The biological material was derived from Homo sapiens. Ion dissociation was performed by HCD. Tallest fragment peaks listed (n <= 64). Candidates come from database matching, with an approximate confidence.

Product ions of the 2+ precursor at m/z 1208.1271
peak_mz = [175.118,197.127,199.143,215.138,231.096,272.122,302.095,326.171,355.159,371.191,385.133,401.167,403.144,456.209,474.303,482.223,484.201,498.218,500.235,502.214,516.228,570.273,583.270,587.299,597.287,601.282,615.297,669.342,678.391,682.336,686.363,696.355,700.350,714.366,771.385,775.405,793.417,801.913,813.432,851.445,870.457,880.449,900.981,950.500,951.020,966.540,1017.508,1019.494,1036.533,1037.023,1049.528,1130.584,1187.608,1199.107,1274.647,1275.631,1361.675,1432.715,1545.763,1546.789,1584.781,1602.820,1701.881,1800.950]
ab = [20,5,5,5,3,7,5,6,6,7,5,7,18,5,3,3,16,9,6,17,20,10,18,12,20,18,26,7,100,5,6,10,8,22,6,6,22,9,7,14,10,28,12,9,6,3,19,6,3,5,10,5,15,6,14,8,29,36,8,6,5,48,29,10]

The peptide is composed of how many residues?
24 residues long.

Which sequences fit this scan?
#1 ITEGDVVVGIASSGLHSN[Deamidated]GFSLVR | 99%

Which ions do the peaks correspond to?
678.391 y6, 1602.820 y16, 1432.715 y14, 1361.675 y13, 1701.881 y17, 880.449 y8, 615.297 b6, 793.417 y7, 714.366 b7, 516.228 b5, 175.118 y1, 597.287 b6-H2O, 1017.508 y9, 403.144 int TEGD, 1187.608 y11, 1274.647 y12, 851.445 y17(2+), 900.981 y18(2+), 587.299 a6, 1800.950 y18, 696.355 b7-H2O, 870.457 b9, 498.218 b5-H2O, 801.913 y16(2+), 813.432 b8, 371.191 int GDVV, 272.122 int GDV, 401.167 int EGDV, 775.405 y7-H2O, 326.171 b3-H2O, 1199.107 precursor-H2O(2+), 199.143 int VV, 302.095 int EGD, 215.138 b2, 1130.584 y10, 197.127 b2-H2O, 231.096 int TE, 474.303 y4, 1036.533 y21(2+)